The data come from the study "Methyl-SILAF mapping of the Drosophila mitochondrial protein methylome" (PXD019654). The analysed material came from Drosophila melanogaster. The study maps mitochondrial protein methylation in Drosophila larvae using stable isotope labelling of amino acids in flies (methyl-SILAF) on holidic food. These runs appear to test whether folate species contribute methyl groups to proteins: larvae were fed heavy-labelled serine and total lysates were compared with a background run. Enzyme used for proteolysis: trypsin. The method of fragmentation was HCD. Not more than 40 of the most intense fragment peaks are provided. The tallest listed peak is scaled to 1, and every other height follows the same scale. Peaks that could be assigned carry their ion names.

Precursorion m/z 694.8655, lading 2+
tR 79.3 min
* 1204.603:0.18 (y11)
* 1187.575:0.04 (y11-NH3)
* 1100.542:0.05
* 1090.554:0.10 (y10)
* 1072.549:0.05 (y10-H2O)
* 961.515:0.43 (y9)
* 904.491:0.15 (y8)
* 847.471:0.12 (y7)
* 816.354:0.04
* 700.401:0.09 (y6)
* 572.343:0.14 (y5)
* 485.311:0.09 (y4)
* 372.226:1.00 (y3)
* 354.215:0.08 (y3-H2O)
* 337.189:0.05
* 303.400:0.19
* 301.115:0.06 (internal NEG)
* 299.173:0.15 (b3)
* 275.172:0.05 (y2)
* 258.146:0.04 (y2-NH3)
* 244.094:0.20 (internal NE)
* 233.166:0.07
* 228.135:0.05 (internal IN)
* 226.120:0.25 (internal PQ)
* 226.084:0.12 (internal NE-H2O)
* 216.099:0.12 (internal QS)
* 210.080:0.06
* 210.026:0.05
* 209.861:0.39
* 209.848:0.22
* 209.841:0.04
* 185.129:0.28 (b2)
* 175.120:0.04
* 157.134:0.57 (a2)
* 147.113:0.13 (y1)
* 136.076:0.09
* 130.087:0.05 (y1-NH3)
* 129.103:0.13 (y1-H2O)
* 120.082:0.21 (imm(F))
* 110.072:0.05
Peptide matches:
* AINEGGFQSLPQK, very strong, 99%
Mods: none
Formula: C61H97N17O20
Theoretical neutral mass: 1387.7096 Da
Precursor mass error: +4.9 ppm
Share of listed intensity explained: 78%
Source protein: Electron transfer flavoprotein-ubiquinone oxidoreductase (Etf-QO, Q7JWF1)
Location: 354-366
Organism: Drosophila melanogaster
Precursor neutral mass: 1387.716 Da
Residues the ladder does not order: A1-I2